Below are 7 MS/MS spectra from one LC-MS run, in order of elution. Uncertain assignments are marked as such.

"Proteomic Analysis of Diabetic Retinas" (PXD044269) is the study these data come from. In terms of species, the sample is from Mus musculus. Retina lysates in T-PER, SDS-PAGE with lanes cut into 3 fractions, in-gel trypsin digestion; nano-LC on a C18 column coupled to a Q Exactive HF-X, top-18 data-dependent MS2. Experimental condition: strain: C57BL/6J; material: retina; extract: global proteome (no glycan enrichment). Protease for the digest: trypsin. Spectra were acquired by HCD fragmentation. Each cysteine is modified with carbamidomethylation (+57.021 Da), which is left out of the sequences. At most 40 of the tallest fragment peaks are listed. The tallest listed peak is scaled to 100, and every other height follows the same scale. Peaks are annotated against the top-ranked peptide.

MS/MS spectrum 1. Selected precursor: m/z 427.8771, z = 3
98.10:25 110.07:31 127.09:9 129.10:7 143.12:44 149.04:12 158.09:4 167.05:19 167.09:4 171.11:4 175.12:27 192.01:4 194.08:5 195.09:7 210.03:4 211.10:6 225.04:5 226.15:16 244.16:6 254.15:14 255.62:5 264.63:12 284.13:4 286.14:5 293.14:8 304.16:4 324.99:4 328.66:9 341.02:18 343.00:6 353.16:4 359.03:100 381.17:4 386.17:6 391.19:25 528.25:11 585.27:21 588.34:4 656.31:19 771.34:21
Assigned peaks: 98.10 -> a_1; 110.07 -> imm(H); 143.12 -> GL-CO internal; 158.09 -> y_1-NH3; 167.09 -> GH-CO internal; 171.11 -> GL internal; 175.12 -> y_1; 195.09 -> GH internal; 226.15 -> a_2; 254.15 -> b_2; 255.62 -> y_4-H2O++; 264.63 -> y_4++; 284.13 -> y_5-H2O++; 286.14 -> GLD internal; 293.14 -> y_5++; 304.16 -> y_2; 328.66 -> y_6++; 353.16 -> AGHS internal; 386.17 -> y_7++; 391.19 -> y_3; 528.25 -> y_4; 585.27 -> y_5; 656.31 -> y_6; 771.34 -> y_7
Proposed peptide: (+26)-VQSGLDAGHSER
How sure: 85%
Not ruled out: anything else (15%)
Mods: an acetaldehyde adduct on the N-terminus; Monoisotopic mass: 1280.6109 Da; Precursor mass error: -1.1 ppm; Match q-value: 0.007

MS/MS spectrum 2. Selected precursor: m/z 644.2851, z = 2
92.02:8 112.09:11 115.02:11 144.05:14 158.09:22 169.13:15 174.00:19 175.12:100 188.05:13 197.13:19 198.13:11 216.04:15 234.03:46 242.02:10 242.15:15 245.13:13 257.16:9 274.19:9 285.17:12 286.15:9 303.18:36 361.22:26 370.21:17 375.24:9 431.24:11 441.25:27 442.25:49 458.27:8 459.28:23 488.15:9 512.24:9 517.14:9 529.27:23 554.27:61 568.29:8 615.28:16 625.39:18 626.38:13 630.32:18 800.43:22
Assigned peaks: 112.09 -> imm(R-NH3); 158.09 -> y_1-NH3; 175.12 -> y_1; 285.17 -> y_2-H2O; 286.15 -> y_2-NH3; 303.18 -> y_2; 488.15 -> b_4; 512.24 -> y_4-NH3; 529.27 -> y_4; 630.32 -> y_5; 800.43 -> y_7
Proposed peptide: M(ox)NED(-h2o)GLTPEQR
How sure: 55%
Not ruled out: M(ox)NE(-h2o)DGLTPEQR (30%)

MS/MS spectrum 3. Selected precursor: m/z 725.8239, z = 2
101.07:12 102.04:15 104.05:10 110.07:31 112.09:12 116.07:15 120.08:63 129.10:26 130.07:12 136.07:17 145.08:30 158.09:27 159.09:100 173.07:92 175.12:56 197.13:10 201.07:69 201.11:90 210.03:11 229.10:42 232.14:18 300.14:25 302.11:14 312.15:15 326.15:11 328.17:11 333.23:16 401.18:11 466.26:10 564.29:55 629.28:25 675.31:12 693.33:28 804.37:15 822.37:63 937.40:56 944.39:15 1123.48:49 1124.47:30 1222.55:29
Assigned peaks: no ion series assigned
Proposed peptide: no reliable match

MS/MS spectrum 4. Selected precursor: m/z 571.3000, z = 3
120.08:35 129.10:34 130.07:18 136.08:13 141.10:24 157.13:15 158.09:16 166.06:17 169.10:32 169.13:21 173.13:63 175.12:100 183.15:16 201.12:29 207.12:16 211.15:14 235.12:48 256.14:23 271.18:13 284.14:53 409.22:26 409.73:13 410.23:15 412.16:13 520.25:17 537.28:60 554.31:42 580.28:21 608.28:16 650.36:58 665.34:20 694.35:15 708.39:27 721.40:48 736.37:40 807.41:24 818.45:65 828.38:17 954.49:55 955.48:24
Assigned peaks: 120.08 -> imm(F); 141.10 -> PA-CO internal; 158.09 -> y_1-NH3; 169.10 -> PA internal; 175.12 -> y_1; 409.22 -> y_3; 409.73 -> y_7++; 520.25 -> y_4-NH3; 537.28 -> y_4; 608.28 -> PVD(-h2o)WGA internal; 650.36 -> y_5; 665.34 -> b_6; 721.40 -> y_6; 736.37 -> b_7; 807.41 -> b_8; 818.45 -> y_7
Proposed peptide: KPVD(-h2o)WGAASPAIQSFR
How sure: 80%
Not ruled out: anything else (20%)

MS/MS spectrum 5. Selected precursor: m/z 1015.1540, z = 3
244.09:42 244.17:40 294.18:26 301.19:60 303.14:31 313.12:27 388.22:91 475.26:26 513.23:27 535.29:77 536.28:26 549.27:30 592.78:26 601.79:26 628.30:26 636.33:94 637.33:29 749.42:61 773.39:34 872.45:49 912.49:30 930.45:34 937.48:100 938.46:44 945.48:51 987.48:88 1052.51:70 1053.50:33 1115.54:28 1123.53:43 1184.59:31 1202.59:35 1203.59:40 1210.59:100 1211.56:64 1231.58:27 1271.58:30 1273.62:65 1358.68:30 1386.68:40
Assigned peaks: 244.09 -> DQ internal; 244.17 -> y_2; 301.19 -> y_3; 388.22 -> y_4; 475.26 -> b_3; 535.29 -> y_5; 549.27 -> b_9-H2O++; 592.78 -> b_10-H2O++; 601.79 -> b_10++; 628.30 -> b_11-H2O++; 636.33 -> y_6; 749.42 -> y_7; 773.39 -> b_6; 872.45 -> b_7; 937.48 -> y_9; 987.48 -> b_8; 1052.51 -> y_10; 1115.54 -> b_9; 1123.53 -> y_11; 1184.59 -> b_10-H2O; 1202.59 -> b_10; 1203.59 -> b_10 13C; 1210.59 -> y_12; 1273.62 -> b_11; 1386.68 -> b_12
Proposed peptide: (ac)-YRLPSNVDQSALSCSLSADGMLTFSGPK
How sure: 70%
Not ruled out: anything else (30%)

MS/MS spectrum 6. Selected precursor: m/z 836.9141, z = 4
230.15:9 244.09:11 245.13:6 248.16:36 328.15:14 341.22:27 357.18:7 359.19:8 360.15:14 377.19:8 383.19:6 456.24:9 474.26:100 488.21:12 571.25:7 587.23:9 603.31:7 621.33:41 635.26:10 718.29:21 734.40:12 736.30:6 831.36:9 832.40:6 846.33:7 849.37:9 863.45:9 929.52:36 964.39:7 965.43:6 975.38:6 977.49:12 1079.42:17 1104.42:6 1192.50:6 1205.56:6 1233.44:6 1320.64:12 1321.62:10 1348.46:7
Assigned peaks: no ion series assigned
Proposed peptide: not identified

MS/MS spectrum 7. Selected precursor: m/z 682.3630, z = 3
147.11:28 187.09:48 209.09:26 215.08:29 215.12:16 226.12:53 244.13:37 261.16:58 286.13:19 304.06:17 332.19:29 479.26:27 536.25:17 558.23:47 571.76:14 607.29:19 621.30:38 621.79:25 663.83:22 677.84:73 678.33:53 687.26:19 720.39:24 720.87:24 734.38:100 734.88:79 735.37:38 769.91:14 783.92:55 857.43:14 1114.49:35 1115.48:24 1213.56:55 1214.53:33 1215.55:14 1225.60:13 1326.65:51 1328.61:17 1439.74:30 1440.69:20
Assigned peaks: 147.11 -> y_1; 244.13 -> y_2-NH3; 261.16 -> y_2; 332.19 -> y_3; 479.26 -> y_4; 536.25 -> b_9++; 558.23 -> b_5; 571.76 -> b_10++; 621.30 -> b_11++; 677.84 -> b_12++; 687.26 -> b_6; 734.38 -> b_13++; 783.92 -> b_14++; 857.43 -> b_15++
Proposed peptide: M(ox)LAED(-h2o)ELRDAVLLVFANK
How sure: 40%
Not ruled out: M(ox)LAE(-h2o)DELRDAVLLVFANK (20%); M(ox)LAEDELRD(-h2o)AVLLVFANK (15%); M(ox)LAEDE(-h2o)LRDAVLLVFANK (15%)